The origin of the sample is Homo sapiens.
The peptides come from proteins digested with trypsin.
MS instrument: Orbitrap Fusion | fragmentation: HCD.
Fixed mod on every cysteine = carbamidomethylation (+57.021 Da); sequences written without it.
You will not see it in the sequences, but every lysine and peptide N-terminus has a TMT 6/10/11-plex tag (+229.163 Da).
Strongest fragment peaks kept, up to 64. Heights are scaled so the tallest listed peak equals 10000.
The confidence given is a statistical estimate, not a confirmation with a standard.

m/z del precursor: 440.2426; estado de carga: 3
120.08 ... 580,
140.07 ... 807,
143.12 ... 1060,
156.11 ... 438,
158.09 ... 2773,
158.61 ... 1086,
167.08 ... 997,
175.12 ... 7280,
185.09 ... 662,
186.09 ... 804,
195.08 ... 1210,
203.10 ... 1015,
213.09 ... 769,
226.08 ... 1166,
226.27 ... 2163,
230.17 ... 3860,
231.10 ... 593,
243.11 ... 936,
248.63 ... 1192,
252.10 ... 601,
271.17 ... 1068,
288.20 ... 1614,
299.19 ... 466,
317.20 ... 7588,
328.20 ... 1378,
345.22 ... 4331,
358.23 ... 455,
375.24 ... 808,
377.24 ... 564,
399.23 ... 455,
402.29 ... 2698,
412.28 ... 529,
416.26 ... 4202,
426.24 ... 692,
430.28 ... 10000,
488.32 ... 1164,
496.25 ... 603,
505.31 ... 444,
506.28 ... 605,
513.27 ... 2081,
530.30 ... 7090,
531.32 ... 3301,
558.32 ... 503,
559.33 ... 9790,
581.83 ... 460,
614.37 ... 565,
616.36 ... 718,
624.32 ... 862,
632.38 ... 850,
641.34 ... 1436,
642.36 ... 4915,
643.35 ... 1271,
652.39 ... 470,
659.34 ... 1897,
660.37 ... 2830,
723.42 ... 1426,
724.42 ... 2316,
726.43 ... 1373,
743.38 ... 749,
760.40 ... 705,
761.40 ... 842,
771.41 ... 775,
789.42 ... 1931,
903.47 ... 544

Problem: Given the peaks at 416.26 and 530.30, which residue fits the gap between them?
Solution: gap=114.04; residue=asparagine (N); residue mass=114.04

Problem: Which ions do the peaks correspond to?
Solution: y1-NH3+ = 158.09, y1+ = 175.12, internal NA = 186.09, internal ET-CO = 203.10, internal ET-H2O = 213.09, tag ion = 230.17, internal ET = 231.10, internal NAG = 243.11, y2-NH3+ = 271.17, y2+ = 288.20, b1+ = 317.20, y3-NH3+ = 328.20, y3+ = 345.22, y4-NH3+ = 399.23, a2+ = 402.29, b2-H2O+ = 412.28, y4+ = 416.26, b2+ = 430.28, y5-NH3+ = 513.27, y5+ = 530.30, b3+ = 559.33, a4+ = 632.38, y6-H2O+ = 641.34, b4-H2O+ = 642.36, y6+ = 659.34, b4+ = 660.37, y7+ = 760.40, b5-H2O+ = 771.41, b5+ = 789.42

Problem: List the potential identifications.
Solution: SLETENAGLR (0.99)

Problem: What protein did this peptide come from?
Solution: Prelamin-A/C (LMNA, P02545), residues 51 to 60.

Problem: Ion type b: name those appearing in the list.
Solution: b1, b2, b3, b4 and b5.

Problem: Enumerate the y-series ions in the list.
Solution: y1, y2, y3, y4, y5, y6 and y7.

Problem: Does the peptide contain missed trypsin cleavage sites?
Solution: No, none.